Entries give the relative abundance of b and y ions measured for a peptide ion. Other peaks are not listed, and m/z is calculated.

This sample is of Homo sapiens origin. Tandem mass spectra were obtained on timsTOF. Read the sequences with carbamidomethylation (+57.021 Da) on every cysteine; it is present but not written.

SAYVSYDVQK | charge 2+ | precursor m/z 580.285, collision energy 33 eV
<pre>
{322.140, 11} b3
{374.240, 15} y3
{421.208, 15} b4
{489.267, 27} y4
{508.240, 8} b5
{652.330, 19} y5
{739.362, 100} y6
{838.430, 34} y7
{885.399, 5} b8
{1001.494, 11} y8
</pre>

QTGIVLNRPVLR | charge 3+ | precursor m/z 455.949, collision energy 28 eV
<pre>
{377.738, 16} y6²⁺
{434.280, 55} y7²⁺
{483.814, 29} y8²⁺
{484.324, 38} y4
{540.356, 20} y9²⁺
{568.867, 100} y10²⁺
{619.391, 42} y11²⁺
{726.414, 15} b7
{966.621, 9} y8
</pre>

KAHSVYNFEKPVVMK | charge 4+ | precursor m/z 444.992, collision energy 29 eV
<pre>
{278.153, 58} y2
{337.198, 100} b3
{377.222, 83} y3
{415.744, 36} y7²⁺
{424.230, 99} b4
{474.240, 89} b8²⁺
{476.290, 66} y4
{523.299, 88} b5
{573.343, 46} y5
{800.405, 82} b7
{977.549, 52} y8
{1076.516, 67} b9
</pre>

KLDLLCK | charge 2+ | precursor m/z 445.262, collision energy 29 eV
<pre>
{242.186, 59} b2
{307.143, 93} y2
{357.213, 75} b3
{420.228, 71} y3
{470.297, 30} b4
{533.312, 20} y4
{583.381, 90} b5
{648.339, 100} y5
{761.423, 74} y6
</pre>